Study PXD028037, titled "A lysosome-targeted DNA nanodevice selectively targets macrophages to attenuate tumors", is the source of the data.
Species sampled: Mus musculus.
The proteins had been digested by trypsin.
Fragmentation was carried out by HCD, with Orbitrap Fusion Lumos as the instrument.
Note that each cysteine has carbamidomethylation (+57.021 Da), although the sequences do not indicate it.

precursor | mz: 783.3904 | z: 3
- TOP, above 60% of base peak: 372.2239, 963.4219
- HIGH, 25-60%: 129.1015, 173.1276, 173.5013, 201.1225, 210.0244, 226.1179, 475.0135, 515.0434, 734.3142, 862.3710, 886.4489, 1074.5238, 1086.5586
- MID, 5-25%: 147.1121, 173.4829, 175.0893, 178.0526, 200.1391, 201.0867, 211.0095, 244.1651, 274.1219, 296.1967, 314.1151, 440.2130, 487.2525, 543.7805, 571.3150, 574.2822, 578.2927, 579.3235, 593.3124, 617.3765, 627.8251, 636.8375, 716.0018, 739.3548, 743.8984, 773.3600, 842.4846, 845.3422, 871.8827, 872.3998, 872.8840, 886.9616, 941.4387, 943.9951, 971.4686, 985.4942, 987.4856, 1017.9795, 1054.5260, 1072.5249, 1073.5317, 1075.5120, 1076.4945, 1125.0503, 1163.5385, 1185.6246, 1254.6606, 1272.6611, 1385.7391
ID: VTLFRPQEDVSLTQCSDPQK
ID confidence: very high, 99%
Intensity explained: 61%
Cleavages seen: 15 of 19
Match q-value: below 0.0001
Protein match: FYVE, RhoGEF and PH domain-containing protein 3 (Fgd3, O88842)
Position in protein: 134-153
Observed mass: 2347.149 Da
Order not shown by the fragments: F4-R5, P6-Q7, E8-D9, P18-Q19
Peaks accounted for:
ion	m/z
y(1)-H2O	129.1015
y(1)	147.1121
a(2)	173.1276
b(2)	201.1225
int PQ	226.1179
b(3)-H2O	296.1967
y(3)	372.2239
y(4)	487.2525
b(9)++	543.7805
y(5)	574.2822
b(10)++	593.3124
b(5)	617.3765
b(11)-H2O++	627.8251
b(11)++	636.8375
y(6)	734.3142
b(13)++	743.8984
b(7)	842.4846
y(7)-NH3	845.3422
y(7)	862.3710
y(8)	963.4219
y(17)++	1017.9795
y(18)++	1074.5238
y(9)	1076.4945
b(9)	1086.5586
y(19)++	1125.0503
y(10)	1163.5385
b(10)	1185.6246
b(11)-H2O	1254.6606
b(11)	1272.6611
b(12)	1385.7391